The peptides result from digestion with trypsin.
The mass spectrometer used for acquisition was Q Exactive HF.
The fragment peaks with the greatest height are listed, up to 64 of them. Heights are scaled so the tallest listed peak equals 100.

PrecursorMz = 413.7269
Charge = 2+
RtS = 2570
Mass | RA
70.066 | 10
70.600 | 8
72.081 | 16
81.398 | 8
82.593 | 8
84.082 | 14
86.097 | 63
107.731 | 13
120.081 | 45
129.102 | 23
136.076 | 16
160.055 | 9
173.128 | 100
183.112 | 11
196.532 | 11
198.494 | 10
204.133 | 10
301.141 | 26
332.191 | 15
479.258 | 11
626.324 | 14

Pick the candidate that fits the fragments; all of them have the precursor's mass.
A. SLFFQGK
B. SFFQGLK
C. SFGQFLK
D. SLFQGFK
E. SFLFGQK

Choice A, SLFFQGK.

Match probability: 99%
Annotation: 204.13 is y2, 332.19 is y3, 479.26 is y4, 626.32 is y5, 129.10 is y1-H2O, 183.11 is b2-H2O, 173.13 is a2, 84.08 is imm(K-NH3), 86.10 is imm(L/I), 120.08 is imm(F)